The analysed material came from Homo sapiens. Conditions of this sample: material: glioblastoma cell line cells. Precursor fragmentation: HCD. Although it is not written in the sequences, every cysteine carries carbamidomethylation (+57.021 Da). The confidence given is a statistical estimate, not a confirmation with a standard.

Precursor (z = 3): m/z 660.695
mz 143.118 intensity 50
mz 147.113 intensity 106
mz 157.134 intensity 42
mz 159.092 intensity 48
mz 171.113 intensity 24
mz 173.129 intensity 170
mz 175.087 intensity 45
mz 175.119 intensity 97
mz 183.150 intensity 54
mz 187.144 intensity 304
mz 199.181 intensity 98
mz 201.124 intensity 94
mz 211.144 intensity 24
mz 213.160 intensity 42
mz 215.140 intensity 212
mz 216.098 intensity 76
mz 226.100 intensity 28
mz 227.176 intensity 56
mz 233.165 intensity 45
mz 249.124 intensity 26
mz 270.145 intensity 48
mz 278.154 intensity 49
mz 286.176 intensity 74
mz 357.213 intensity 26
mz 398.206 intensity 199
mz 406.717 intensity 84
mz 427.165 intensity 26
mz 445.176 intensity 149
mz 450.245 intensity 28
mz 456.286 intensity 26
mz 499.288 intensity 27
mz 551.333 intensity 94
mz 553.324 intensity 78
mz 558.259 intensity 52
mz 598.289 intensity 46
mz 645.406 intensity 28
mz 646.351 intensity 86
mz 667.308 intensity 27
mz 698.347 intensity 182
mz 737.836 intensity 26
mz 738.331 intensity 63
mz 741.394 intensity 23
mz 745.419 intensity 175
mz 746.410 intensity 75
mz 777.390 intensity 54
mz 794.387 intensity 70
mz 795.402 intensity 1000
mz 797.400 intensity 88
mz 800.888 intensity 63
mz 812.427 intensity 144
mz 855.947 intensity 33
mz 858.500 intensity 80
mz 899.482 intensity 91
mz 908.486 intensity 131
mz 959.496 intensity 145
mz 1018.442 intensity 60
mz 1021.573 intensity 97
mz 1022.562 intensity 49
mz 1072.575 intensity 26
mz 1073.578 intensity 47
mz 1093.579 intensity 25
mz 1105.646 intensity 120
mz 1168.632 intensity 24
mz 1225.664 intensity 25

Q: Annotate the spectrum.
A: y1 (147.11), y6 (698.35), y7 (795.40), y7^2+ (398.21), y8 (908.49), y9 (1021.57), y10 (1168.63), y11 (1225.66), y13^2+ (741.39), b2 (215.14), b3 (286.18), b4 (357.21), b6 (499.29), b9 (812.43), b10 (959.50), b11 (1072.58), y7-H2O (777.39), a2 (187.14), internal LP-CO (183.15), internal LL-CO (199.18), internal LP (211.14), internal LL (227.18)

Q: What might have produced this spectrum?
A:
1) TLAAAAQQGFLLPPGFSYK: 0.99